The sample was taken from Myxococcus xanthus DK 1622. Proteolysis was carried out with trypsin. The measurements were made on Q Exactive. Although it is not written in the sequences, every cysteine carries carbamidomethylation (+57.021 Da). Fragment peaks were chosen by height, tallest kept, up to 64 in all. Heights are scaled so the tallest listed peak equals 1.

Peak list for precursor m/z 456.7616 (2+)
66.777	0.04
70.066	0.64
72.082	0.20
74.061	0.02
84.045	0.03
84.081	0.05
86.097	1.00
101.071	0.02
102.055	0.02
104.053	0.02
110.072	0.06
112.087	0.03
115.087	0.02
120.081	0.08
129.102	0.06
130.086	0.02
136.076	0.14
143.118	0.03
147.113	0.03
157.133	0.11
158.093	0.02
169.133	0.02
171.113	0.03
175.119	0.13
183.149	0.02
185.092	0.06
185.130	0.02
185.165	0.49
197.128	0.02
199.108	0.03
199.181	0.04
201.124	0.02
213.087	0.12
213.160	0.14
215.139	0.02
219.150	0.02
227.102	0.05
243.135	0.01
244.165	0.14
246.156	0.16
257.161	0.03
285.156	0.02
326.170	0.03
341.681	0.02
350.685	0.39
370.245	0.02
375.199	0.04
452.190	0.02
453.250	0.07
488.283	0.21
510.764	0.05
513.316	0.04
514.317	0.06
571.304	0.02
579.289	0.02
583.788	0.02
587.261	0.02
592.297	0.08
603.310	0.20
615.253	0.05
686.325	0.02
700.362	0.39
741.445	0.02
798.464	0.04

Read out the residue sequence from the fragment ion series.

The uncharged mass of the precursor at m/z 456.7616 (2+) is 911.509 Da.

y ladder, starting at 19.018 for water plus a proton, read from the C-terminus:
y1 175.119: +156.101 = R
y2 246.156: +71.037 = A
y3 375.199: +129.043 = E
y4 488.283: +113.084 = L/I
y5 603.310: +115.027 = D
y6 700.362: +97.052 = P
Spacing between the final y ion and MH+: 212.15 = a mass that would fit L/I + V

Putting the steps together: (212.15 Da)PDLEAR. This is not a full sequence. L = Leu or Ile.

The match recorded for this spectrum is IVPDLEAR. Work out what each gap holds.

212.15: IV, 212.152 by calculation
Calculated mass 911.508 Da; observed 911.509 Da.

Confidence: 0.99
Marked peaks: 70.066 -> immonium P | 72.082 -> immonium V | 84.045 -> immonium E-H2O | 86.097 -> immonium L/I | 102.055 -> immonium E | 112.087 -> immonium R-NH3 | 158.093 -> y1-NH3 | 169.133 -> internal-VP-CO | 175.119 -> y1 | 185.092 -> internal-PD-CO | 185.165 -> a2 | 197.128 -> internal-VP | 213.087 -> internal-PD | 213.160 -> b2 | 215.139 -> internal-LE-CO | 243.135 -> internal-LE | 246.156 -> y2 | 326.170 -> internal-PDL | 341.681 -> y6-H2O^2 | 350.685 -> y6^2 | 375.199 -> y3 | 488.283 -> y4 | 603.310 -> y5 | 700.362 -> y6